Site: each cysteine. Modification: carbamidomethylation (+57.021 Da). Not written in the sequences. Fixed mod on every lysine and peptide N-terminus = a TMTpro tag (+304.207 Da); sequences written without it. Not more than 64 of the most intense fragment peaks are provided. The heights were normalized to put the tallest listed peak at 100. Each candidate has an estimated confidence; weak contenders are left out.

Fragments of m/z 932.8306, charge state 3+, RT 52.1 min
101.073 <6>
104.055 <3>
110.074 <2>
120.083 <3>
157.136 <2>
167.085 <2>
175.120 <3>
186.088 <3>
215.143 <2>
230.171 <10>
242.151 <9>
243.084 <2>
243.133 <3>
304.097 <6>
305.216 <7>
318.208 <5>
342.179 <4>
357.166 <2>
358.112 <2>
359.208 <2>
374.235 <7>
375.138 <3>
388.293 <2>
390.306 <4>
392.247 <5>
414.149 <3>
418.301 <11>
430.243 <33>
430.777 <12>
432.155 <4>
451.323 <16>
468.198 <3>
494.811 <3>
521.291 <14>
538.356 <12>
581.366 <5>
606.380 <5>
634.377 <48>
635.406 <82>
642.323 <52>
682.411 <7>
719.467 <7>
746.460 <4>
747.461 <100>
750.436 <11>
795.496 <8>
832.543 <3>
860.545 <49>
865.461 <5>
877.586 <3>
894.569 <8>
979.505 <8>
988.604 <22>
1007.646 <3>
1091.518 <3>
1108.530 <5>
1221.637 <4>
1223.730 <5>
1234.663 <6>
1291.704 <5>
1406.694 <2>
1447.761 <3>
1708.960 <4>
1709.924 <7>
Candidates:
1. SELLIQMDGVGGALENDDPSK, probability 99%
PTMs: only the fixed ones
Error: +6.8 ppm
Intensity explained: 65%
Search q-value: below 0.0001
Taxon: Mus musculus
Measured neutral mass: 2795.470 Da
Order not fixed by the main ion series: M7-D8, V10-A13, L14-E15
Annotation:
747.461,b(4)
635.406,y(3)
860.545,b(5)
634.377,b(3)
988.604,b(6)
451.323,y(1)
521.291,b(2)
538.356,y(2)
750.436,y(4)
242.151,IQ internal
979.505,y(6)
719.467,a(4)
305.216,tag ion
304.097,MDG internal
1234.663,b(8)
1291.704,b(9)
606.380,a(3)
865.461,y(5)
318.208,y(3)²⁺
392.247,b(1)
1221.637,y(8)
432.155,QMDG internal
104.055,M immonium
375.138,QMD internal
186.088,GGA internal
243.133,EL internal
1091.518,y(7)-NH3
Probable co-eluting peptide: LYTLVLTDPDAPSR, charge 2, m/z 933.03; its peaks: y(1) 175.120, y(3) 359.208, y(4) 430.243, b(2) 581.366, y(6) 642.323, b(3) 682.411, b(4) 795.496, b(5) 894.569, b(6) 1007.646, b(8) 1223.730

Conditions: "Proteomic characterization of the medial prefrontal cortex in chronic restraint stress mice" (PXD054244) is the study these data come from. Derived from Mus musculus. Sample conditions: material: medial prefrontal cortex. Enzymatic digestion was performed using trypsin. Instrument | Orbitrap Fusion Lumos.